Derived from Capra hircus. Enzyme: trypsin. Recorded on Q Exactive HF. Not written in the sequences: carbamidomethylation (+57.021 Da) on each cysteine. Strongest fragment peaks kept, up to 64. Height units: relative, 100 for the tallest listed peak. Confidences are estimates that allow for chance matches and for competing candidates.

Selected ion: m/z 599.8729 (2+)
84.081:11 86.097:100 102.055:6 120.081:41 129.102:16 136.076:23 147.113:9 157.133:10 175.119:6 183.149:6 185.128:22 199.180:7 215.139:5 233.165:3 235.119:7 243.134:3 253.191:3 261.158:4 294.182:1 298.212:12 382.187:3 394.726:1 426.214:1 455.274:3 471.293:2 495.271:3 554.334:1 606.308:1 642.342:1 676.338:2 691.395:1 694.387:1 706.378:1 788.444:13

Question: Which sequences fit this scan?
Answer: LALIPHFLFK
P(correct): 99%

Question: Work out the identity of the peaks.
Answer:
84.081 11 immonium K-17
86.097 100 immonium L/I
102.055 6 unassigned
120.081 41 immonium F
129.102 16 y1-18
136.076 23 unassigned
147.113 9 y1
157.133 10 a2
175.119 6 unassigned
183.149 6 unassigned
185.128 22 b2
199.180 7 unassigned
215.139 5 unassigned
233.165 3 internal-FL-28
235.119 7 internal-PH
243.134 3 unassigned
253.191 3 unassigned
261.158 4 internal-FL
294.182 1 y2
298.212 12 b3
382.187 3 internal-PHF
394.726 1 y6^2+
426.214 1 unassigned
455.274 3 unassigned
471.293 2 unassigned
495.271 3 internal-IPHF
554.334 1 y4
606.308 1 unassigned
642.342 1 internal-PHFLF
676.338 2 unassigned
691.395 1 y5
694.387 1 unassigned
706.378 1 unassigned
788.444 13 y6

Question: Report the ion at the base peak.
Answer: m/z 86.097 corresponds to immonium L/I, i.e. the immonium ion of leucine or isoleucine.

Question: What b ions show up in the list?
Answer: b2 and b3.

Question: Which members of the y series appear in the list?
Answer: y1, y2, y4, y5 and y6.